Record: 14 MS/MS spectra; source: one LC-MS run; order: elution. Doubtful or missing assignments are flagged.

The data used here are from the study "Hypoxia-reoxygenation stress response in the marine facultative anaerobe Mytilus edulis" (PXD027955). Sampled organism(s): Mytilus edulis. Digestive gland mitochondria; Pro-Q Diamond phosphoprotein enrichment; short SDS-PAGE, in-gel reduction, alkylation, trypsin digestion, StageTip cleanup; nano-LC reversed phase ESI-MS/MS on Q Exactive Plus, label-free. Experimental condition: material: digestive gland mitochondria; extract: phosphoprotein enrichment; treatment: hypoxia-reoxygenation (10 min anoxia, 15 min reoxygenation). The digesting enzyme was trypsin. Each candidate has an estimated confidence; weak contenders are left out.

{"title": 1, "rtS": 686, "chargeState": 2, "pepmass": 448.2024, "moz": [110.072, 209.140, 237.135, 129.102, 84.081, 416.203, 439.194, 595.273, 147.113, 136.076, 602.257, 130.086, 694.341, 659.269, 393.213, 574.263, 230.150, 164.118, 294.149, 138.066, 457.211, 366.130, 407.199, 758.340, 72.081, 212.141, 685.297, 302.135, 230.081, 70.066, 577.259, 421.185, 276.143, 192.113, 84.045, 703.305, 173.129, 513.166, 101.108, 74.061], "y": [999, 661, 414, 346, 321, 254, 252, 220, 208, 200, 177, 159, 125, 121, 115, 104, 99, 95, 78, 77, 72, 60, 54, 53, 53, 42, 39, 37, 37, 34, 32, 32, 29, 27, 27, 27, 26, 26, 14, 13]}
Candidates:
- HVSDYM(ox)K, probability 99%
Modified residues: oxidation on M6; Molecular formula: C38H58N10O13S; Theoretical neutral mass: 894.3906 Da; Error: -0.3 ppm; Precursor neutral mass: 894.390 Da
Peak labels:
- 110.072: immonium H
- 209.140: a2
- 237.135: b2
- 129.102: y1-H2O
- 84.081: immonium K-NH3
- 416.203: precursor-CH4SO 2+
- 439.194: b4
- 595.273: y5-CH4SO
- 147.113: y1
- 136.076: immonium Y
- 602.257: b5
- 130.086: y1-NH3
- 694.341: y6-CH4SO
- 659.269: y5
- 393.213: y3-CH4SO
- 574.263: a5
- 230.150: y2-CH4SO
- 294.149: y2
- 457.211: y3
- 366.130: int. SDY
- 758.340: y6
- 72.081: immonium V
- 685.297: b6-CH4SO
- 302.135: int. VSD
- 421.185: b4-H2O
- 513.166: int. SDYM(ox)
- 101.108: immonium K

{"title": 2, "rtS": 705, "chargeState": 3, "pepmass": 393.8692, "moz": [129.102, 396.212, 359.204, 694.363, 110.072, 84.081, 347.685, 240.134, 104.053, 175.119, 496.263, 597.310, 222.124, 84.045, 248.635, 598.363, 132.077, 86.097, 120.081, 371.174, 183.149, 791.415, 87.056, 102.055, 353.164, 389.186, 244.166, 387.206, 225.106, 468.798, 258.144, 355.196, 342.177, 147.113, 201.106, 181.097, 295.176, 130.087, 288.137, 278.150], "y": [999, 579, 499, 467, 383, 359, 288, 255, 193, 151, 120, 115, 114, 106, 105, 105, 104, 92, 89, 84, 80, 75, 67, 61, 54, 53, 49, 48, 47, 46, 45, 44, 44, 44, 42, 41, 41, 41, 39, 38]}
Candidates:
- EKMPPTHPSR, probability 99%
Modified residues: none; Molecular formula: C50H82N16O15S; Theoretical neutral mass: 1178.5866 Da; Error: -0.7 ppm; Precursor neutral mass: 1178.586 Da
Peak labels:
- 396.212: y7 2+
- 359.204: y3
- 694.363: y6
- 110.072: immonium H
- 84.081: immonium K-NH3
- 347.685: y6 2+
- 240.134: b2-H2O
- 104.053: immonium M
- 175.119: y1
- 496.263: y4
- 597.310: y5
- 84.045: immonium E-H2O
- 248.635: y4 2+
- 371.174: b3-H2O
- 791.415: y7
- 102.055: a1
- 389.186: b3
- 387.206: y7-H2O 2+
- 258.144: b2
- 342.177: y3-NH3

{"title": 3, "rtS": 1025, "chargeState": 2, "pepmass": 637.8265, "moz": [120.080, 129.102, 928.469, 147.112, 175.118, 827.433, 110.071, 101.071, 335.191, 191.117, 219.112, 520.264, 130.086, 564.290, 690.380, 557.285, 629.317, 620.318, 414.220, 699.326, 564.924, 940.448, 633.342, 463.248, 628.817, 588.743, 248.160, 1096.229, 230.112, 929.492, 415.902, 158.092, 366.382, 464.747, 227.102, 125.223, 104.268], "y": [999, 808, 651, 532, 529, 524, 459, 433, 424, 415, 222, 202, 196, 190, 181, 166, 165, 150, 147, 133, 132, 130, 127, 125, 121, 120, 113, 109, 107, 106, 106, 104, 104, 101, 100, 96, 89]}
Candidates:
- FAQTHNLQSTK, probability 99%
Modified residues: none; Molecular formula: C55H87N17O18; Theoretical neutral mass: 1273.6415 Da; Error: -2.4 ppm; Precursor neutral mass: 1273.638 Da
Peak labels:
- 120.080: immonium F
- 129.102: y1-H2O
- 928.469: y8
- 147.112: y1
- 827.433: y7
- 110.071: immonium H
- 101.071: immonium Q
- 335.191: y3
- 191.117: a2
- 219.112: b2
- 520.264: y9-NH3 2+
- 130.086: y1-NH3
- 564.290: y10 2+
- 690.380: y6
- 629.317: precursor-NH3 2+
- 414.220: y7 2+
- 699.326: b6
- 940.448: b8
- 463.248: y4
- 628.817: precursor-H2O 2+
- 248.160: y2
- 230.112: int. QT
- 464.747: y8 2+

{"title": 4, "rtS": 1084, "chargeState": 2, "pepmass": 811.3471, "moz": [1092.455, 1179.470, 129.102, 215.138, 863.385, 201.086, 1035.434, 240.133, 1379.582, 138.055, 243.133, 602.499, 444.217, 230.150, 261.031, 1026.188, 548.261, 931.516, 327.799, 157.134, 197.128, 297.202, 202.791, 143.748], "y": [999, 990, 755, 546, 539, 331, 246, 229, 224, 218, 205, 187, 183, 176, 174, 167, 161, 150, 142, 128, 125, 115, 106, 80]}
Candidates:
- ELAESGGDSNNSQGEK, probability 90%
Modified residues: none; Molecular formula: C62H100N20O31; Theoretical neutral mass: 1620.6863 Da; Error: -4.1 ppm; Precursor neutral mass: 1620.680 Da
Peak labels:
- 1092.455: y11
- 1179.470: y12
- 129.102: y1-H2O
- 215.138: a2
- 863.385: y8
- 201.086: int. AE
- 1035.434: y10
- 1379.582: y14
- 243.133: b2
- 444.217: y4-NH3
- 548.261: y5

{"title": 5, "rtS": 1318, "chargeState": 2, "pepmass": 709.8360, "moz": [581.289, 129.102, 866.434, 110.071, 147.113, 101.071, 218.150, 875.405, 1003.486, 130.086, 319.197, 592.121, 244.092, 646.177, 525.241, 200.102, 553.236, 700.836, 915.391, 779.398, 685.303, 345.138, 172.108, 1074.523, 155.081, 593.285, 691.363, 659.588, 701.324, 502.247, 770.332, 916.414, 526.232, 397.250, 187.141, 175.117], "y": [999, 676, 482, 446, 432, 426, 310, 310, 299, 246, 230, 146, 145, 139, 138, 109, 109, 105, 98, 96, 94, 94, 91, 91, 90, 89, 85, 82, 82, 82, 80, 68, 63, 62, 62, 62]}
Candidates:
- TDQAHSFQNATAK, probability 99%
Modified residues: none; Molecular formula: C59H91N19O22; Theoretical neutral mass: 1417.6586 Da; Error: -0.8 ppm; Precursor neutral mass: 1417.657 Da
Peak labels:
- 129.102: y1-H2O
- 866.434: y8
- 110.071: immonium H
- 147.113: y1
- 101.071: immonium Q
- 218.150: y2
- 1003.486: y9
- 130.086: y1-NH3
- 319.197: y3
- 244.092: int. DQ
- 525.241: a5
- 200.102: int. QA
- 553.236: b5
- 700.836: precursor-H2O 2+
- 915.391: b8
- 779.398: y7
- 345.138: b3
- 172.108: int. QA-CO
- 1074.523: y10
- 593.285: y11-NH3 2+
- 701.324: precursor-NH3 2+
- 502.247: y9 2+

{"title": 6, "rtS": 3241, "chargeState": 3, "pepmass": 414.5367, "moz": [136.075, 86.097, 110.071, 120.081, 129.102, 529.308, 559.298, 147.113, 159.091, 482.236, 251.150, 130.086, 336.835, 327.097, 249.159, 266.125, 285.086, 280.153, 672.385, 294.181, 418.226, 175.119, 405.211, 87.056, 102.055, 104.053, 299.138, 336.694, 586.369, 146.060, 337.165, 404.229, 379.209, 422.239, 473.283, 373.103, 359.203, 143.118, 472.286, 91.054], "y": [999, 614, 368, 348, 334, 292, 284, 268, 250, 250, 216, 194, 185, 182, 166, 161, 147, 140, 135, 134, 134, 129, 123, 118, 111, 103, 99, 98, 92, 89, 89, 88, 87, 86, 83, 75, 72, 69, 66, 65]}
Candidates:
- NEYYLHQFK, probability 99%
Modified residues: none; Molecular formula: C59H80N14O16; Theoretical neutral mass: 1240.5877 Da; Error: +0.5 ppm; Precursor neutral mass: 1240.588 Da
Peak labels:
- 136.075: immonium Y
- 86.097: immonium L/I
- 110.071: immonium H
- 120.081: immonium F
- 129.102: y1-H2O
- 559.298: y4
- 147.113: y1
- 251.150: int. LH
- 130.086: y1-NH3
- 266.125: int. HQ
- 280.153: y4 2+
- 672.385: y5
- 294.181: y2
- 418.226: y6 2+
- 405.211: y3-NH3
- 87.056: a1
- 102.055: immonium E
- 336.694: y5 2+
- 404.229: y3-H2O
- 379.209: int. LHQ
- 422.239: y3

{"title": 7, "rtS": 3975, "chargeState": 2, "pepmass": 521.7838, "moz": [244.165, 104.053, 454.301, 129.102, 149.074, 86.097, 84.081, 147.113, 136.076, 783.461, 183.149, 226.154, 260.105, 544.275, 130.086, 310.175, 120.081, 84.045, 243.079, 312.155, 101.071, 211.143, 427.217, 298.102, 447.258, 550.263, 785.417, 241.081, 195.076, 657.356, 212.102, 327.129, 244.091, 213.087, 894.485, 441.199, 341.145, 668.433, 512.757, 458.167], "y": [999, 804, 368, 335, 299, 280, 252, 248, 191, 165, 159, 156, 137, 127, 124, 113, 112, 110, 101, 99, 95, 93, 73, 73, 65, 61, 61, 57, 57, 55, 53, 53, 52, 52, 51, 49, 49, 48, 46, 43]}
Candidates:
- MQDTIPIPK, probability 99%
Modified residues: none; Molecular formula: C46H79N11O14S; Theoretical neutral mass: 1041.5529 Da; Error: +0.2 ppm; Precursor neutral mass: 1041.553 Da
Peak labels:
- 244.165: y2
- 104.053: immonium M
- 454.301: y4
- 129.102: y1-H2O
- 86.097: immonium L/I
- 84.081: immonium K-NH3
- 147.113: y1
- 783.461: y7
- 183.149: int. IP-CO
- 226.154: y2-H2O
- 260.105: b2
- 130.086: y1-NH3
- 84.045: immonium Q-NH3
- 243.079: b2-NH3
- 101.071: immonium Q
- 211.143: int. IP
- 427.217: int. DTIP
- 447.258: y8-H2O 2+
- 244.091: int. QD
- 894.485: y8-NH3
- 668.433: y6
- 458.167: b4-H2O

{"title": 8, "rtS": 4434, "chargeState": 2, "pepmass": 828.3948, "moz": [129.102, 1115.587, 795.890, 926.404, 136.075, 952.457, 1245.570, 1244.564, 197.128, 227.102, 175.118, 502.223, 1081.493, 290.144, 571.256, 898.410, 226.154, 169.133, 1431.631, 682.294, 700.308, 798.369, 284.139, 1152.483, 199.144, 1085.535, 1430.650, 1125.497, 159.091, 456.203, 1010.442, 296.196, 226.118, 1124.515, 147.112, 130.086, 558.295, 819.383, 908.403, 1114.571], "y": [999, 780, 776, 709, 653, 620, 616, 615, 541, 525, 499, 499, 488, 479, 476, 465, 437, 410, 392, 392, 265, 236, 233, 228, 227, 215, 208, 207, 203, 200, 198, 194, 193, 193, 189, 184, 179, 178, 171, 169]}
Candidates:
- KPWYEGPNIC(cam)TYK, probability 99%
Modified residues: carbamidomethylation on C10; Molecular formula: C77H110N18O21S; Theoretical neutral mass: 1654.7814 Da; Error: -3.8 ppm; Precursor neutral mass: 1654.775 Da
Peak labels:
- 129.102: y1-H2O
- 136.075: immonium Y
- 952.457: y8
- 1245.570: b10
- 1244.564: y10
- 1081.493: y9
- 571.256: y4
- 226.154: b2
- 798.369: y6
- 1085.535: b9
- 1430.650: y11
- 159.091: immonium W
- 147.112: y1
- 130.086: y1-NH3
- 819.383: precursor-H2O 2+

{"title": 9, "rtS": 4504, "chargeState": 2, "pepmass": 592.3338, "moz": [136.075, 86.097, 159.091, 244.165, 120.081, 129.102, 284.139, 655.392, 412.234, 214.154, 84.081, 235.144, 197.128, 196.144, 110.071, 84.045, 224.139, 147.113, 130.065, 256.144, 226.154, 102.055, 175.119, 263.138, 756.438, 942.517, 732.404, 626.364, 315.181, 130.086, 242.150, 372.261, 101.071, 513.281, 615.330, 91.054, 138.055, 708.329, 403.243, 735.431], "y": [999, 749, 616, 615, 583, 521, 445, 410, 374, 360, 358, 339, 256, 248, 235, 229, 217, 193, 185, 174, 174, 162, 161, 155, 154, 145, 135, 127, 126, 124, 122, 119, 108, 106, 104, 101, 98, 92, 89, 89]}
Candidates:
- QLWTPWKPK, probability 99%
Modified residues: none; Molecular formula: C59H86N14O12; Theoretical neutral mass: 1182.6550 Da; Error: -1.6 ppm; Precursor neutral mass: 1182.653 Da
Peak labels:
- 86.097: immonium L/I
- 159.091: immonium W
- 244.165: y2
- 129.102: y1-H2O
- 655.392: y5
- 412.234: int. PWK
- 214.154: a2
- 84.081: immonium K-NH3
- 84.045: immonium Q-NH3
- 224.139: b2-H2O
- 147.113: y1
- 226.154: y2-H2O
- 756.438: y6
- 942.517: y7
- 130.086: y1-NH3
- 242.150: b2
- 372.261: y3
- 101.071: a1
- 513.281: int. TPWK

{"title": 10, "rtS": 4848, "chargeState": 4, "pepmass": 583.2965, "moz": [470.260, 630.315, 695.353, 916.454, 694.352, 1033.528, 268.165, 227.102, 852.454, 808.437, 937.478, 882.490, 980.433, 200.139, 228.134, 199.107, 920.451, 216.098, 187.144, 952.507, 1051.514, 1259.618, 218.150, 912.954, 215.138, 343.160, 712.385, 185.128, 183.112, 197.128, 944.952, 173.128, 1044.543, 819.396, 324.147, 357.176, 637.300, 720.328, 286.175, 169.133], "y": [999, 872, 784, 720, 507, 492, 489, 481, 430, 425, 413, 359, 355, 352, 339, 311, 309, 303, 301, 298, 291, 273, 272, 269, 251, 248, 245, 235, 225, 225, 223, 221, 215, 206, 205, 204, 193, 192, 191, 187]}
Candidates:
- LTNLDLTQHWKPVM(ox)EVM(ox)SR, probability 60%
- other, probability 40%
Precursor neutral mass: 2329.157 Da
Peak labels:
- 630.315: y15 3+
- 916.454: y8-CH4SO
- 187.144: a2
- 952.507: b16-H2O 2+
- 912.954: y15-CH4SO 2+
- 215.138: b2
- 197.128: b2-H2O
- 944.952: y15 2+
- 637.300: y5

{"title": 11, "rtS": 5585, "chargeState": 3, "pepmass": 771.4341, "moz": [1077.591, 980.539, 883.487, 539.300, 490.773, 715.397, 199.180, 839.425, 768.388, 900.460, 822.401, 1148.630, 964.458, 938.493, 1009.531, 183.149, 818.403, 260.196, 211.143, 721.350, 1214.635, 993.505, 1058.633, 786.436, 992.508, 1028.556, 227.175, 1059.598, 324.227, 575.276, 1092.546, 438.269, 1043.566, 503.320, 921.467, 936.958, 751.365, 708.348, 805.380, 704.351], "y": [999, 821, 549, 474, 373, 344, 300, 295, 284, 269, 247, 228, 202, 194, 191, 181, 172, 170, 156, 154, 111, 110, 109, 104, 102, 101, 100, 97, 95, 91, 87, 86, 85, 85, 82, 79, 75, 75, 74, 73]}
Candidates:
- IIPILNTNDAVAPPPAPDKDLK, probability 99%
Modified residues: none; Molecular formula: C105H174N26O32; Theoretical neutral mass: 2311.2787 Da; Error: +0.7 ppm; Precursor neutral mass: 2311.280 Da
Peak labels:
- 1077.591: y10
- 980.539: y9
- 883.487: y8
- 539.300: y10 2+
- 490.773: y9 2+
- 715.397: y6
- 199.180: a2
- 1148.630: y11
- 938.493: y18 2+
- 183.149: int. IP-CO
- 260.196: y2
- 211.143: int. IP
- 786.436: y7
- 227.175: b2
- 324.227: b3
- 438.269: int. PILN
- 1043.566: y20 2+
- 503.320: y4

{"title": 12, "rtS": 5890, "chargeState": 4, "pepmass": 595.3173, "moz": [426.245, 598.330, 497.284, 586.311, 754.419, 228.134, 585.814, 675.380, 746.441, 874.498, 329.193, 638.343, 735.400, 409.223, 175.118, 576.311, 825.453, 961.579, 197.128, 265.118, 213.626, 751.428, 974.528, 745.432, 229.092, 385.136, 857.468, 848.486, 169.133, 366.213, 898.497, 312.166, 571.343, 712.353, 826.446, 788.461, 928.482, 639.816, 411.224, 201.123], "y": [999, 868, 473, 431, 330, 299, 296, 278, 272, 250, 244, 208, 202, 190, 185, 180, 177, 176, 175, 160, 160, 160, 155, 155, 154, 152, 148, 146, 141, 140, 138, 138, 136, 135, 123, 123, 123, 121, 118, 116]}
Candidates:
- NNNSGPNAKPVISFIAGVTAPPGR, probability 90%
Modified residues: none; Molecular formula: C104H168N32O32; Theoretical neutral mass: 2377.2502 Da; Error: -4.3 ppm; Precursor neutral mass: 2377.240 Da
Peak labels:
- 426.245: y4
- 598.330: y6
- 497.284: y5
- 754.419: y8
- 228.134: int. AGV
- 329.193: y3
- 409.223: y4-NH3
- 175.118: y1
- 825.453: y9
- 197.128: int. PV
- 213.626: y4 2+
- 229.092: b2
- 169.133: int. PV-CO
- 312.166: y3-NH3
- 712.353: b14-NH3 2+
- 201.123: int. IS

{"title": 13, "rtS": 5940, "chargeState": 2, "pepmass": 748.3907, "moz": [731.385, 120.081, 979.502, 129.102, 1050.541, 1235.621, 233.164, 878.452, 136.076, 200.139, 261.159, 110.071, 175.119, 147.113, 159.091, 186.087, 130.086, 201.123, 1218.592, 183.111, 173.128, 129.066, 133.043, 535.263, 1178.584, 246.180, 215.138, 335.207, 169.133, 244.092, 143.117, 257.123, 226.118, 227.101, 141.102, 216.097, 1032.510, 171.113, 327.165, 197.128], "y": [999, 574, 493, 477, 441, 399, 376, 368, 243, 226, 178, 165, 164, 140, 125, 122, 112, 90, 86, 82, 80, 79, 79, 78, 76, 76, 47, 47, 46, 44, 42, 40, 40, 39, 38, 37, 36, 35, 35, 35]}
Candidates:
- FLGQATFPVSC(cam)LR, probability 99%
Modified residues: carbamidomethylation on C11; Molecular formula: C68H106N18O18S; Theoretical neutral mass: 1494.7653 Da; Error: +1.0 ppm; Precursor neutral mass: 1494.767 Da
Peak labels:
- 731.385: y6
- 120.081: immonium F
- 979.502: y8
- 1050.541: y9
- 1235.621: y11
- 233.164: a2
- 878.452: y7
- 261.159: b2
- 175.119: y1
- 186.087: int. GQ
- 1218.592: y11-NH3
- 133.043: immonium C(cam)
- 535.263: y4
- 1178.584: y10
- 169.133: int. PV-CO
- 143.117: int. LG-CO
- 257.123: int. GQA
- 1032.510: y9-H2O
- 171.113: int. LG
- 197.128: int. PV

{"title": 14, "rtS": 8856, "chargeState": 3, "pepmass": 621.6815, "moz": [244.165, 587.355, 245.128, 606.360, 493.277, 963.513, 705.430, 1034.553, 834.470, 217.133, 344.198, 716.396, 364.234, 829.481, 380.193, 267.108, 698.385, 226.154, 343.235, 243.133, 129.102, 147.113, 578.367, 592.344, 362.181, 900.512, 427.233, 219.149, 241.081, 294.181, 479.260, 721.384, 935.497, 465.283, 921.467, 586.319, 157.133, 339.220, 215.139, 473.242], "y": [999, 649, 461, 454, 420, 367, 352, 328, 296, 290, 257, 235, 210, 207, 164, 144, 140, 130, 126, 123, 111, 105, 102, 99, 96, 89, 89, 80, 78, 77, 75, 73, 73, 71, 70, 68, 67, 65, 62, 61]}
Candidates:
- LLHELVEEALEPFVPK, probability 99%
Modified residues: none; Molecular formula: C88H139N19O25; Theoretical neutral mass: 1862.0190 Da; Error: +2.0 ppm; Precursor neutral mass: 1862.023 Da
Peak labels:
- 244.165: y2
- 587.355: y5
- 245.128: int. PF
- 606.360: b5
- 493.277: b4
- 963.513: b8
- 705.430: b6
- 1034.553: b9
- 834.470: b7
- 217.133: int. PF-CO
- 344.198: int. PFV
- 716.396: y6
- 364.234: b3
- 829.481: y7
- 380.193: int. LHE
- 267.108: int. HE
- 698.385: y6-H2O
- 226.154: y2-H2O
- 343.235: y3
- 243.133: int. EL
- 129.102: y1-H2O
- 147.113: y1
- 578.367: a5
- 362.181: int. LHE-H2O
- 900.512: y8
- 294.181: y5 2+
- 479.260: int. HELV
- 465.283: a4
- 215.139: int. EL-CO
- 473.242: int. EPFV